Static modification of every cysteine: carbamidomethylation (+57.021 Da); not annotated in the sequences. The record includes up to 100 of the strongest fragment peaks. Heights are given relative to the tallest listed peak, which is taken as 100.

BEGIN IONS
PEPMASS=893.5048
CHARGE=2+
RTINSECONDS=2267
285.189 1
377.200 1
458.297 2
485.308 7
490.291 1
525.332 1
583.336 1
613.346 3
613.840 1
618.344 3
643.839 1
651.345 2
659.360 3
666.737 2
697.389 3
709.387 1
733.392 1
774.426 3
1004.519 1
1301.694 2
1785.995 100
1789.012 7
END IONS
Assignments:
y(3) +TEK	377.200
y(4) +L	490.291
y(6) +GA	618.344
y(8) +GV	774.426
y(13)	1301.694
y(13)²⁺	651.345
b(3) +KGV	285.189
b(5) +SL	485.308
b(7) +PD	697.389
b(13)²⁺	613.346
p	1785.995
Candidate: KGVSLPDTTLGVGALTEK (90%)
Modified residues: none; Theoretical neutral mass: 1784.9884 Da; Backbone bonds with an ion: 8 of 17; Protein: Pyruvate kinase (pyk, Q57BD3); Location: 157-174; Observed mass: 1784.995 Da; Order taken from the database: K1-V3, S4-L5, P6-D7, T8-L10, G11-V12, T16-K18

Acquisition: Sample: Brucella abortus. Conditions of this sample: material: cell lysate; extract: Strep-tag affinity pull-down of MpcA (MagStrep XT beads). The protease here was trypsin. Instrument | timsTOF Pro.